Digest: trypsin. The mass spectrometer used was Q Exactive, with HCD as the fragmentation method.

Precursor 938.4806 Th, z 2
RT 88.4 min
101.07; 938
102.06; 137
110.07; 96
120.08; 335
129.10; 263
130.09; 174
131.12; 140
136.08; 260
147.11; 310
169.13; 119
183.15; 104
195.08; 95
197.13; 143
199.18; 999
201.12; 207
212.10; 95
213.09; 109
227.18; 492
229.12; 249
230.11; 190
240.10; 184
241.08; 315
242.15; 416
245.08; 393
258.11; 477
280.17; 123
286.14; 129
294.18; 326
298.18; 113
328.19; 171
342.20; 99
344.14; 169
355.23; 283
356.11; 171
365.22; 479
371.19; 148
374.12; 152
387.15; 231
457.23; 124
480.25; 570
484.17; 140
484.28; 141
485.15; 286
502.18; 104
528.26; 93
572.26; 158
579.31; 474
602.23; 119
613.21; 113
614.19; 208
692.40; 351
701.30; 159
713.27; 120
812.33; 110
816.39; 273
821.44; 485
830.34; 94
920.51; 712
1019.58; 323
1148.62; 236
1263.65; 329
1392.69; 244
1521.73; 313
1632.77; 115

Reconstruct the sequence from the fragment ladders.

A neutral mass of 1874.947 Da follows from the precursor at m/z 938.4806 with charge 2+.

y ladder as read from the C-terminus, with water plus a proton (19.018) as the base:
y1 147.11: +128.09 = K
y2 294.18: +147.07 = F
y3 365.22: +71.04 = A
y4 480.25: +115.03 = D
y5 579.31: +99.06 = V
y6 692.40: +113.09 = L/I
y7 821.44: +129.04 = E
y8 920.51: +99.07 = V
y9 1019.58: +99.07 = V
y10 1148.62: +129.04 = E
y11 1263.65: +115.03 = D
y12 1392.69: +129.04 = E
y13 1521.73: +129.04 = E
Taking the last y ion from MH+ leaves 354.22 = residues not identified by this step

b series, N-terminal end first, starting from the mass of a proton (1.007):
b2 227.18: +226.17 = a gap consistent with L/I + L/I
b3 355.23: +128.05 = Q
b4 484.28: +129.05 = E

Reading, N- to C-terminus: [226.17]QEEDEVVELVDAFK (unresolved stretches are given as masses). L = Leu or Ile.

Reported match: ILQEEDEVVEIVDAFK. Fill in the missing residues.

Gap 226.17 -> IL (226.168)
Whole peptide: calculated 1874.951 Da, measured 1874.947.

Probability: 99%
Matched peaks:
ion	m/z
imm(Q)	101.07
imm(E)	102.06
imm(F)	120.08
y1-H2O	129.10
y1-NH3	130.09
y1	147.11
a2	199.18
internal-EV-CO	201.12
b2	227.18
internal-EV	229.12
internal-QE-CO	230.11
internal-QE-H2O	240.10
internal-LQ	242.15
internal-ED	245.08
internal-QE	258.11
internal-VDA	286.14
y2	294.18
internal-EVV	328.19
internal-VEI	342.20
internal-DEV	344.14
b3	355.23
internal-EED-H2O	356.11
y3	365.22
internal-LQE	371.19
internal-EED	374.12
internal-QEE	387.15
internal-EVVE	457.23
y4	480.25
b4	484.28
internal-QEED	502.18
y5	579.31
y6	692.40
y14-H2O²⁺	816.39
y7	821.44
y8	920.51
y9	1019.58
y10	1148.62
y11	1263.65
y12	1392.69
y13	1521.73
y14-NH3	1632.77